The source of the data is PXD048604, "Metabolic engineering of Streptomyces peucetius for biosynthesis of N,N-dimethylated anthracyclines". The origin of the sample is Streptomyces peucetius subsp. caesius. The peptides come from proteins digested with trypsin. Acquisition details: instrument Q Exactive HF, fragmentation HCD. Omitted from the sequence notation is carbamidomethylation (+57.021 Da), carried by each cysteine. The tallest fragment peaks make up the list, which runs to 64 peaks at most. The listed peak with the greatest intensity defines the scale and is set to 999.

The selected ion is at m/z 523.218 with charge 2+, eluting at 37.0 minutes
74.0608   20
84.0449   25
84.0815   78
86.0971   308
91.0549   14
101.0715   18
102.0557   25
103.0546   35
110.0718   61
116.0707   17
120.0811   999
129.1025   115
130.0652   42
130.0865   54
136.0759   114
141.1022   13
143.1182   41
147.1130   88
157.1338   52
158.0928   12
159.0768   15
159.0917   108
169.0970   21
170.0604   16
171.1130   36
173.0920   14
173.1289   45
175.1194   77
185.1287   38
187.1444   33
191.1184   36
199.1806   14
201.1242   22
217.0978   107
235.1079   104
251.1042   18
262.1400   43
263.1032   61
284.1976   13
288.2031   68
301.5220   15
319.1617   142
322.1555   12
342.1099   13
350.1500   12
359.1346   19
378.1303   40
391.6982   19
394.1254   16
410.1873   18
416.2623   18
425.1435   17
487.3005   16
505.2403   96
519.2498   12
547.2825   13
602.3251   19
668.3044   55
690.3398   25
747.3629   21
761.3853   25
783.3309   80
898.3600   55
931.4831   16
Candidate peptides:
- FDDYWGDK [99%]
Modifications: none
Elemental formula: C49H60N10O16
Calculated monoisotopic mass: 1044.4189 Da
Matched intensity: 60%
Bond coverage: 7 of 7
Measured neutral mass: 1044.421 Da
Stretches of unproven order: none
Marked peaks: [(84.0815, "Imm-K-NH3"), (120.0811, "Imm-F"), (129.1025, "y1-H2O"), (130.0865, "y1-NH3"), (136.0759, "Imm-Y"), (147.1130, "y1"), (159.0917, "Imm-W"), (235.1079, "a2"), (262.1400, "y2"), (263.1032, "b2"), (319.1617, "y3"), (322.1555, "YW-CO internal"), (350.1500, "YW internal"), (359.1346, "WGD internal"), (378.1303, "b3"), (394.1254, "DDY internal"), (505.2403, "y4"), (668.3044, "y5"), (783.3309, "y6"), (898.3600, "y7")]